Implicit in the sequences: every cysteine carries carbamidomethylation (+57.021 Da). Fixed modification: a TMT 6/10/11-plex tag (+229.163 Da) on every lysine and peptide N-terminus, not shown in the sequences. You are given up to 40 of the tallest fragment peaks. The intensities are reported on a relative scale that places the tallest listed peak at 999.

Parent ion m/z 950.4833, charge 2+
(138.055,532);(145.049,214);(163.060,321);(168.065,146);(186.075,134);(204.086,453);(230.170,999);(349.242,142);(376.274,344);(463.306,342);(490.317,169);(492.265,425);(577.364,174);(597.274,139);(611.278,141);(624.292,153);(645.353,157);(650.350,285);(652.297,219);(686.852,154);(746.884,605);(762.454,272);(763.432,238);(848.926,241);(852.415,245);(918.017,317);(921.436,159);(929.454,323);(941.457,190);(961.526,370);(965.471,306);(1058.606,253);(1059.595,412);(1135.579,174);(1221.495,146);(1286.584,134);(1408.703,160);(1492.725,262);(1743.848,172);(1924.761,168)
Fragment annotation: cleaved tag 230.170 | a1 349.242 | y1 376.274 | y2 490.317 | b2 492.265 | a3 624.292 | y3 650.350 | b3 652.297 | y4 763.432 | b5 852.415 | b6-H2O 921.436 | y6 961.526 | y8 1135.579 | y10 1408.703
Top hit: FDCLSSPTICNK (prob. 0.90)
Modified residues: only the fixed ones
Elemental formula: C76[13C]8H136N18[15N]2O25S2
Precursor error: -6.1 ppm
Bond coverage: 9 of 11
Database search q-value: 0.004
Neutral mass: 1898.952 Da

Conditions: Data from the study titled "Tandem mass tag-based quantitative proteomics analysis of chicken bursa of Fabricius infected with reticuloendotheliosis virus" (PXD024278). The sample derives from Gallus gallus. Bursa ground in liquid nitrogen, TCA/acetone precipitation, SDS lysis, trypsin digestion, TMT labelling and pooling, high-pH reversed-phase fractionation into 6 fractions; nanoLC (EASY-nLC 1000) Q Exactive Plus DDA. Sample conditions: strain: specific-pathogen-free chicken; material: bursa of Fabricius; fraction: 8. Proteins were cut into peptides with trypsin. Note that the data were acquired on Q Exactive Plus with HCD fragmentation.